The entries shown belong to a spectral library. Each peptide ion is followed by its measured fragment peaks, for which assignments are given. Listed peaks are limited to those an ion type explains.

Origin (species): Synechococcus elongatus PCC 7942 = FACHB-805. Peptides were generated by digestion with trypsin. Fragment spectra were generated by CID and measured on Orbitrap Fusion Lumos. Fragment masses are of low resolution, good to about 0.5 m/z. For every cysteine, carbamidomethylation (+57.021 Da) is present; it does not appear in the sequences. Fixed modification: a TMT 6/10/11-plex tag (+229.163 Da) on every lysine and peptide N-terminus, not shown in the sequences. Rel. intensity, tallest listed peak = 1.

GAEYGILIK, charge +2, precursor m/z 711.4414
x: 287.2, rel: 0.10, label: b1
x: 330.3, rel: 0.13, label: a2
x: 358.3, rel: 0.31, label: b2
x: 376.3, rel: 1.00, label: y1
x: 377.4, rel: 0.17, label: y1 isotope
x: 459.3, rel: 0.20, label: a3
x: 487.3, rel: 0.87, label: b3
x: 488.3, rel: 0.16, label: b3 isotope
x: 489.4, rel: 0.64, label: y2
x: 490.5, rel: 0.17, label: y2 isotope
x: 602.5, rel: 0.95, label: y3
x: 603.5, rel: 0.27, label: y3 isotope
x: 650.4, rel: 0.66, label: b4
x: 651.3, rel: 0.27, label: b4 isotope
x: 702.8, rel: 0.58, label: precursor-18^2+
x: 772.5, rel: 0.66, label: y5
x: 773.6, rel: 0.17, label: y5 isotope
x: 820.5, rel: 0.83, label: b6
x: 821.5, rel: 0.32, label: b6 isotope
x: 933.5, rel: 0.86, label: b7
x: 934.5, rel: 0.44, label: b7 isotope
x: 935.6, rel: 0.88, label: y6
x: 936.7, rel: 0.35, label: y6 isotope
x: 1046.6, rel: 0.84, label: b8
x: 1064.8, rel: 0.34, label: y7
x: 1135.7, rel: 0.10, label: y8
Estimated probability: 99%

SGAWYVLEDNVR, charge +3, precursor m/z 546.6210
x: 175.1, rel: 0.02, label: y1
x: 274.3, rel: 0.03, label: y2
x: 373.4, rel: 0.20, label: y6^2+
x: 388.3, rel: 0.06, label: y3
x: 397.8, rel: 0.23, label: b5^2+
x: 422.9, rel: 0.14, label: y7^2+
x: 447.4, rel: 1.00, label: b6^2+
x: 486.3, rel: 0.03, label: y4-17
x: 568.5, rel: 0.16, label: b8^2+
x: 615.4, rel: 0.03, label: y5-17
x: 631.4, rel: 0.09, label: b4
x: 632.4, rel: 0.77, label: y5
x: 633.4, rel: 0.18, label: y5 isotope
x: 732.6, rel: 0.20, label: b11^2+
x: 745.5, rel: 0.49, label: y6
x: 746.4, rel: 0.14, label: y6 isotope
x: 794.5, rel: 0.39, label: b5
x: 795.5, rel: 0.11, label: b5 isotope
x: 844.5, rel: 0.06, label: y7
x: 845.6, rel: 0.03, label: y7 isotope
x: 893.5, rel: 0.29, label: b6
x: 894.6, rel: 0.09, label: b6 isotope
Estimated probability: 99%